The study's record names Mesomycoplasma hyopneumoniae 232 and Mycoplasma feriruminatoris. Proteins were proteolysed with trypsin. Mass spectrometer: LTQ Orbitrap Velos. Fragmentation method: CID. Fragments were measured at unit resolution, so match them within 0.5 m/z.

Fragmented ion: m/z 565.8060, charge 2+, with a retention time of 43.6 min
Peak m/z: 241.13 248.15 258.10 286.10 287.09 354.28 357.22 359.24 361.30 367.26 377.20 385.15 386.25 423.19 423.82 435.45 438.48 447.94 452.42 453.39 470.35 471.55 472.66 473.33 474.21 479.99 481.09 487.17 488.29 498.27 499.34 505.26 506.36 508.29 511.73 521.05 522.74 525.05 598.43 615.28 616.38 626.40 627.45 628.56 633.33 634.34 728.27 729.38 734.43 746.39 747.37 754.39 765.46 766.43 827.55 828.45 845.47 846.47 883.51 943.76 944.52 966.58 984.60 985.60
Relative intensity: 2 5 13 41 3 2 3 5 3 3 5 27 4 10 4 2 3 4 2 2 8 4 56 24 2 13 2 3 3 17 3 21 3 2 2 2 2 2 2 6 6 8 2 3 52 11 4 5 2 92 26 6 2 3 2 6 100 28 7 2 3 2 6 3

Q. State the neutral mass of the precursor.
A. M = (m/z − 1.00728) × 2 = 1129.597 Da.

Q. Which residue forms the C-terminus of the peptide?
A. Lysine (K)

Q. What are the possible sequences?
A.
1. DGIVLQQETK (confidence 0.99)

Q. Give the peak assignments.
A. 845.47: y7; 746.39: y6; 633.33: y5; 286.10: b3; 846.47: y7 isotope; 385.15: b4; 747.37: y6 isotope; 505.26: y4; 498.27: b5; 479.99: y8^2; 258.10: a3; 634.34: y5 isotope; 423.19: y7^2; 470.35: a5; 626.40: b6; 883.51: b8; 828.45: y7-17; 754.39: b7; 616.38: y5-17; 615.28: y5-18; 984.60: b9; 377.20: y3; 729.38: y6-17; 248.15: y2; 359.24: y3-18; 386.25: b4 isotope; 357.22: a4; 506.36: y4 isotope; 985.60: b9 isotope; 367.26: b4-18; 499.34: b5 isotope; 508.29: y9^2; 966.58: b9-18; 627.45: b6 isotope; 827.55: y7-18

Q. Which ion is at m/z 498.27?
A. The ion b5 accounts for m/z 498.27: the first 5 residues (DGIVL), charge 1+.

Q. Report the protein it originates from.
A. Lipase-esterase (lip3, Q601F4, Mesomycoplasma hyopneumoniae), residues 223 to 232.

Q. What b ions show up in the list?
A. b3, b4, b5, b6, b7, b8 and b9.